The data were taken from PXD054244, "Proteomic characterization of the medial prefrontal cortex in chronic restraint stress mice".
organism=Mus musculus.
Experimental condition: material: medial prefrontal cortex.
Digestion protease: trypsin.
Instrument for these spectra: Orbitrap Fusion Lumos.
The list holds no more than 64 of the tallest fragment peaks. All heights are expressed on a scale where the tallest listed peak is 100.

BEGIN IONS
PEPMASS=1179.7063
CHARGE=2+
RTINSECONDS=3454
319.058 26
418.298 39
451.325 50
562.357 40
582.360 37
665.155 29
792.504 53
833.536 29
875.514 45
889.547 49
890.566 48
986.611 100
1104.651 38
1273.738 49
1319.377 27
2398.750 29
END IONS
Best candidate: (+304.21)-LGSIAEIDLGVPPPIMK(+304.21)
Probability: 0.99
Precursor neutral mass: 2357.398 Da | Order not shown by the fragments: G2-S3, I4-E6, I7-G10, P14-I15
Annotation: [(986.61, "y6"), (792.50, "y4"), (451.33, "y1"), (889.55, "y5"), (1273.74, "b10"), (875.51, "b6"), (562.36, "b3"), (418.30, "b1"), (582.36, "y2")]